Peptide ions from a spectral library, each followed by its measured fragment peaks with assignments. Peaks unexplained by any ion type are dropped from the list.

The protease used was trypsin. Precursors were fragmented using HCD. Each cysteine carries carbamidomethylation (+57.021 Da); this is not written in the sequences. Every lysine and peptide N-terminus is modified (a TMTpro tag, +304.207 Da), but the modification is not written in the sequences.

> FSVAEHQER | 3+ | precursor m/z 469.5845
102.055:19 "E immonium"
110.072:74 "H immonium"
112.087:6 "R-NH3 immonium"
120.081:21 "F immonium"
158.093:10 "y1-NH3"
173.092:4 "AE-CO internal"
175.119:45 "y1"
201.087:3 "AE internal"
249.098:14 "EH-H2O internal"
258.109:3 "QE internal"
266.125:13 "HQ internal"
267.109:8 "EH internal"
285.143:28 "y4²⁺"
304.162:15 "y2"
305.215:16 "cleaved tag"
320.136:3 "AEH-H2O internal"
338.146:7 "AEH internal"
340.659:6 "y5-H2O²⁺"
377.157:8 "EHQ-H2O internal"
385.183:5 "y6²⁺"
395.168:7 "EHQ internal"
414.210:7 "y3-H2O"
415.193:11 "y3-NH3"
424.288:13 "a1"
432.220:44 "y3"
452.283:54 "b1"
466.205:4 "AEHQ internal"
511.321:13 "a2"
521.305:31 "b2-H2O"
539.315:100 "b2"
552.253:9 "y4-NH3"
569.280:61 "y4"
610.389:15 "a3"
620.373:10 "b3-H2O"
638.384:34 "b3"
680.311:9 "y5-H2O"
681.302:3 "y5-NH3"
698.322:29 "y5"
709.421:20 "b4"
752.333:5 "y6-NH3"
769.359:49 "y6"
838.463:11 "b5"
868.428:8 "y7"
955.460:20 "y8"
Chance of being right: 99%

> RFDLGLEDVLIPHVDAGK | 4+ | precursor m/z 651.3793
102.055:3 "E immonium"
110.072:48 "H immonium"
120.081:9 "F immonium"
207.124:20 "PH-CO internal"
235.119:41 "PH internal"
237.135:3 "HV internal"
305.215:13 "cleaved tag"
334.187:5 "PHV internal"
362.209:18 "b3²⁺"
449.215:6 "PHVD internal"
451.321:39 "y1"
465.769:5 "y6²⁺"
503.805:3 "b6²⁺"
508.342:21 "y2"
514.297:13 "y7²⁺"
568.326:6 "b7²⁺"
579.380:23 "y3"
625.839:100 "b8²⁺"
675.373:75 "b9²⁺"
694.406:41 "y4"
731.915:82 "b10²⁺"
788.458:20 "b11²⁺"
793.474:23 "y5"
876.488:4 "b5-NH3"
930.533:5 "y6"
1027.587:9 "y7"
1250.671:9 "b8"
1349.735:5 "b9"
1434.824:4 "a10"
1462.825:8 "b10"
Chance of being right: 99%